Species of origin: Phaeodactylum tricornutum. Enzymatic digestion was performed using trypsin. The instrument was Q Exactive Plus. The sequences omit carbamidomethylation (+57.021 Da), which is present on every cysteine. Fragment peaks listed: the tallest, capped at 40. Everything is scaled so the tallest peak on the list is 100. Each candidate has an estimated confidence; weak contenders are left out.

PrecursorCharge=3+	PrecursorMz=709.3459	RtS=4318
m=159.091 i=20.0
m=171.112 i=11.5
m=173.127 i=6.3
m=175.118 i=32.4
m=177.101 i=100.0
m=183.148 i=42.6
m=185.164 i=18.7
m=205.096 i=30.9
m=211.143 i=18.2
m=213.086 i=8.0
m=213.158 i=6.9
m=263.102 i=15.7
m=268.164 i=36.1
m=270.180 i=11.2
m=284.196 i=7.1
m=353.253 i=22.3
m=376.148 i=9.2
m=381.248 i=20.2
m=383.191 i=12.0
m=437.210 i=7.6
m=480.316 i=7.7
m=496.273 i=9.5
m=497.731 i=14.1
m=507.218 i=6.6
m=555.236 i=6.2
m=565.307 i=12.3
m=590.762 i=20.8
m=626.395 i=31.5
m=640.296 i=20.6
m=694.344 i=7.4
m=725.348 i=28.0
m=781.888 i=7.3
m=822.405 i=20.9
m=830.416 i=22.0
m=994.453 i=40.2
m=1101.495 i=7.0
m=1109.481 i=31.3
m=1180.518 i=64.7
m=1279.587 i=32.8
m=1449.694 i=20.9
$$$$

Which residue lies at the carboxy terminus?
Arginine, i.e. R.

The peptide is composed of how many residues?
19 residues.

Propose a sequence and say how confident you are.
GFFDPLGLVADGDQEKFDR
Certainty: confident, 99%
Not ruled out: n/a

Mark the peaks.
175.118 is y1 +R, 437.210 is y3 +FD, 565.307 is y4 +K, 694.344 is y5 +E, 822.405 is y6 +Q, 994.453 is y8 +GD, 497.731 is y8++, 1109.481 is y9 +D, 1180.518 is y10 +A, 590.762 is y10++, 1279.587 is y11 +V, 640.296 is y11++, 1449.694 is y13 +GL, 725.348 is y13++, 781.888 is y14++ +L, 830.416 is y15++ +P, 205.096 is b2 +GF, 177.101 is a2, 171.112 is int. LG, 183.148 is int. PL-CO, 185.164 is int. LV-CO, 211.143 is int. PL, 213.086 is int. DP, 213.158 is int. LV, 263.102 is int. FD, 268.164 is int. PLG, 270.180 is int. GLV, 284.196 is int. LGL, 381.248 is int. PLGL, 383.191 is int. DPLG, 480.316 is int. PLGLV, 507.218 is int. FFDP

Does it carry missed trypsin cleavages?
1, on the C-terminal side of K16.

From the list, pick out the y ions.
y1, y3, y4, y5, y6, y8, y9, y10, y11, y13, y14 and y15.

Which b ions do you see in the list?
b2.

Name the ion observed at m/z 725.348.
Ion: y13++. m/z: 725.348. Corresponds to the last 13 residues (GLVADGDQEKFDR), charge 2+.